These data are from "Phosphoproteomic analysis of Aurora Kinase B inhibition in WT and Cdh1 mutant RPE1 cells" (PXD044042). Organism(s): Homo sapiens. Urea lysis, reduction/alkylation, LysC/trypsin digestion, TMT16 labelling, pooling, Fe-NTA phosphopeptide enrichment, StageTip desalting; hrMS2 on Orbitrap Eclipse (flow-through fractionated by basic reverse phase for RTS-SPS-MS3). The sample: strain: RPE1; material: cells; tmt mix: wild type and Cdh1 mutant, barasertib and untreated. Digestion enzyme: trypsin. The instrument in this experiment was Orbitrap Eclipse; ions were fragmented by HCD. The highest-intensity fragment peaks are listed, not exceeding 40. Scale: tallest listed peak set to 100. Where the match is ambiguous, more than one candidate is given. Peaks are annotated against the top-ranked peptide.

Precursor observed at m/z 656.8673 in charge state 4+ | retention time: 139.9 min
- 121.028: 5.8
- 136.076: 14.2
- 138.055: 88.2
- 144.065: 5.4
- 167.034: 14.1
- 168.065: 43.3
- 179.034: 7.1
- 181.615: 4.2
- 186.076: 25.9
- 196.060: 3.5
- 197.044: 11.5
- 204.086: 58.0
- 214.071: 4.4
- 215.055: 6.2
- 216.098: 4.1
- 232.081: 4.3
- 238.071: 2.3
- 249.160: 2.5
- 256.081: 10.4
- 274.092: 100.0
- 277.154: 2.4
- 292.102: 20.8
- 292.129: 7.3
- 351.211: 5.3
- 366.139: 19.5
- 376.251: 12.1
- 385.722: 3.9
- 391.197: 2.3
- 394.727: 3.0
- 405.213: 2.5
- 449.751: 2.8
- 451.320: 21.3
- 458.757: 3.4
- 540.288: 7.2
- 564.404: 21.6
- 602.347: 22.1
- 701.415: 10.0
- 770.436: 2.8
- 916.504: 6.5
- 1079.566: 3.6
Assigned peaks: 451.320 is y_1; 564.404 is y_2; 376.251 is b_1; 602.347 is b_3; 701.415 is b_4; 916.504 is b_6; 1079.566 is b_7; 770.436 is b_5-H2O; 136.076 is Y immonium
Top hit: [TMTpro]-APEVSQYIYQVYDSILK[TMTpro] - 0.90
Modified residues: a TMTpro tag on the N-terminus and a TMTpro tag on K17; Precursor mass error: +0.2 ppm; Intensity explained: 19%; Backbone bonds with an ion: 7 of 16; Taxon: Homo sapiens; Residues the ladder does not order: P2-E3, S5-Q6, I8-I15